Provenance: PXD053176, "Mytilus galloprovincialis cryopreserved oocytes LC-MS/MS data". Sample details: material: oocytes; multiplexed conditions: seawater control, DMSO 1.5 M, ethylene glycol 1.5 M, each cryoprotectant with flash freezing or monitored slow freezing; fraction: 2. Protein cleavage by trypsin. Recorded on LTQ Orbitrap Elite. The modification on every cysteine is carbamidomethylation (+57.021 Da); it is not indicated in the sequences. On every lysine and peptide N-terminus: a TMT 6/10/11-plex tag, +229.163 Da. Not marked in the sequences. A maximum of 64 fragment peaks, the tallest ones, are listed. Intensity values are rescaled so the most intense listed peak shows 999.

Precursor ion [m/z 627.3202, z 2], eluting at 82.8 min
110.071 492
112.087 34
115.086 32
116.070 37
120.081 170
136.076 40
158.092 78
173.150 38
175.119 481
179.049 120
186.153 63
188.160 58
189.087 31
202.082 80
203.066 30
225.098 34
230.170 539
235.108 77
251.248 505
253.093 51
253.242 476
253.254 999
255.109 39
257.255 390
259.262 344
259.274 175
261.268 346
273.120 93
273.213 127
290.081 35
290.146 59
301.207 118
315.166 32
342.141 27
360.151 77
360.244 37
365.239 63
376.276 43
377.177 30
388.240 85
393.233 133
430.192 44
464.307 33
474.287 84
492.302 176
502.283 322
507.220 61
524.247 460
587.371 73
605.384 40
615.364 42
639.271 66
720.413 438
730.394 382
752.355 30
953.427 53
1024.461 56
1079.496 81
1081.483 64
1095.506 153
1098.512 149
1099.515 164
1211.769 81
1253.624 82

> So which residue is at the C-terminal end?
Arginine [R].

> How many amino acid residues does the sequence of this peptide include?
The peptide has 9 residues.

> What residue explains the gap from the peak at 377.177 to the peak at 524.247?
A difference of 147.070 is observed; it matches phenylalanine (F), residue mass 147.068.

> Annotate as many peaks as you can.
y1+ +R at 175.119 | y2+ +D at 290.146 | y3+ +S at 377.177 | y4+ +F at 524.247 | y5+ +D at 639.271 | y6+ +I at 752.355 | y8+ +SN at 953.427 | b1+ +A at 301.207 | b2+ +S at 388.240 | b3+ +N at 502.283 | b4+ +I at 615.364 | b5+ +D at 730.394 | y1-NH3+ at 158.092 | y2-NH3+ at 273.120 | y3-NH3+ at 360.151 | y4-NH3+ at 507.220 | a1+ at 273.213 | a2+ at 360.244 | a3+ at 474.287 | a4+ at 587.371 | internal SNI at 315.166 | internal SNID at 430.192 | imm R-NH3 at 112.087 | imm F at 120.081 | cleaved tag at 230.170

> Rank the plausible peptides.
1. ASNIDFSDR, confident, 99%

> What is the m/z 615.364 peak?
You are looking at b4+ at m/z 615.364, which corresponds to the first 4 residues (ASNI), charge 1+.

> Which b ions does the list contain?
b1, b2, b3, b4 and b5.

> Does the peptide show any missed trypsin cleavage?
No missed sites.